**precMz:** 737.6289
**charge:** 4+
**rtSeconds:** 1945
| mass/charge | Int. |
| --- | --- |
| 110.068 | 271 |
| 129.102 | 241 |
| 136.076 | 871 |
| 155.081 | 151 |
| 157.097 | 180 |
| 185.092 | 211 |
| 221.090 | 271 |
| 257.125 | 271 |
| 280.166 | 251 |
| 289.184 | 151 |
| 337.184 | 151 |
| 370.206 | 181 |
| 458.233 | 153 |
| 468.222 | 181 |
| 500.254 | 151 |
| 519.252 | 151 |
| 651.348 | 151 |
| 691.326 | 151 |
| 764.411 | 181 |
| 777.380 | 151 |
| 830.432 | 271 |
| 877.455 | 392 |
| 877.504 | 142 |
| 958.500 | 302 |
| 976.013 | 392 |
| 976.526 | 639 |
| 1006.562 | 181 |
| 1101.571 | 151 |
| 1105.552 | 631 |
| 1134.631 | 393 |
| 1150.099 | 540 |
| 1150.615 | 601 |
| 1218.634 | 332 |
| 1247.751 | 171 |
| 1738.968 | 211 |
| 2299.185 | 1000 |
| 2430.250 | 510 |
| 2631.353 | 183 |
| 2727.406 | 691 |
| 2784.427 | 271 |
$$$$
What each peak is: 289.184 [y3] | 877.504 [y8] | 1006.562 [y9] | 1134.631 [y10] | 1247.751 [y11] | 1738.968 [y15] | 976.013 [y17(2+)] | 1101.571 [y20(2+)] | 2299.185 [y21] | 1150.099 [y21(2+)] | 2430.250 [y22] | 877.455 [y24(3+)] | 2727.406 [y25] | 2784.427 [y26] | 221.090 [b2] | 129.102 [y1-18] | 500.254 [b5-18] | 155.081 [int GP] | 157.097 [int PS-28] | 185.092 [int PS] | 110.068 [imm(H)] | 136.076 [imm(Y)]
Plausible peptides: {"YGPSLMPGGHPDAWPHIKEIFQSIAAK": "99%"}
Modifications: none
Theoretical neutral mass: 2946.4851 Da
Explained intensity: 60%
Cleavages seen: 13 of 26
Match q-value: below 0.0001
Measured neutral mass: 2946.486 Da
Probable co-eluting peptide: AGQLFQDLDALAGR, 2+, precursor 737.88. Ions: 257.125 [b3] | 370.206 [b4] | 830.432 [y8] | 1105.552 [y10]

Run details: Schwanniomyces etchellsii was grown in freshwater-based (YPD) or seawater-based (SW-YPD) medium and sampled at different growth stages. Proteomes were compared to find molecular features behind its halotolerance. Experimental condition: organism: Schwanniomyces etchellsii; strain: CECT 11406; material: yeast cells. The digestion used trypsin. Data acquired on TripleTOF 6600+.